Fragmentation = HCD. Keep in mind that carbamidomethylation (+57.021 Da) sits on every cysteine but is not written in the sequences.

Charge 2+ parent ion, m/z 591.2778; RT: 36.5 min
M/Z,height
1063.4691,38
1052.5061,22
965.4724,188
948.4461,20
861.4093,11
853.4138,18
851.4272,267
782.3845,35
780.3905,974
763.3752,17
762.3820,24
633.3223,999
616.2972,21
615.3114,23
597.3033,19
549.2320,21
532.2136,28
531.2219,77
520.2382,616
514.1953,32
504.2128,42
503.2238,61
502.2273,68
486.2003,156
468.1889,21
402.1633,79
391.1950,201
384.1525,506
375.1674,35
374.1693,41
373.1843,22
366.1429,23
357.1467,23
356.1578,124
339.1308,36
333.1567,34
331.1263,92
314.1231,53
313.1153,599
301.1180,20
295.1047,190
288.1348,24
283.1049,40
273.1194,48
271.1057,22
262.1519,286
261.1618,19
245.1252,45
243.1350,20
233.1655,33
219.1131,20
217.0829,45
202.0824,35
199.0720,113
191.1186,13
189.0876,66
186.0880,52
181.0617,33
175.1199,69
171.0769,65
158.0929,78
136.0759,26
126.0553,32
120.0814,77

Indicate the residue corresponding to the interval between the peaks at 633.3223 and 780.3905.
The match is phenylalanine (F): gap 147.0682, residue mass 147.0684.

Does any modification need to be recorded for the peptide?
None.

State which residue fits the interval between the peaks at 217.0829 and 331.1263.
Delta = 114.0434; match: asparagine (N) (residue mass 114.0429).

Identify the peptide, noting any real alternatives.
ESNAFIEESR - confident, 99%

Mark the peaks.
175.12 -> y1, 262.15 -> y2, 391.20 -> y3, 520.24 -> y4, 633.32 -> y5, 780.39 -> y6, 851.43 -> y7, 965.47 -> y8, 1052.51 -> y9, 217.08 -> b2, 331.13 -> b3, 402.16 -> b4, 549.23 -> b5, 158.09 -> y1-NH3, 245.13 -> y2-NH3, 373.18 -> y3-H2O, 374.17 -> y3-NH3, 502.23 -> y4-H2O, 615.31 -> y5-H2O, 616.30 -> y5-NH3, 762.38 -> y6-H2O, 948.45 -> y8-NH3, 199.07 -> b2-H2O, 313.12 -> b3-H2O, 384.15 -> b4-H2O, 531.22 -> b5-H2O, 189.09 -> a2, 186.09 -> internal NA, 191.12 -> internal AF-CO, 202.08 -> internal SN, 219.11 -> internal AF, 233.17 -> internal FI-CO, 243.14 -> internal IE, 261.16 -> internal FI, 273.12 -> internal SNA, 333.16 -> internal NAF, 120.08 -> Imm-F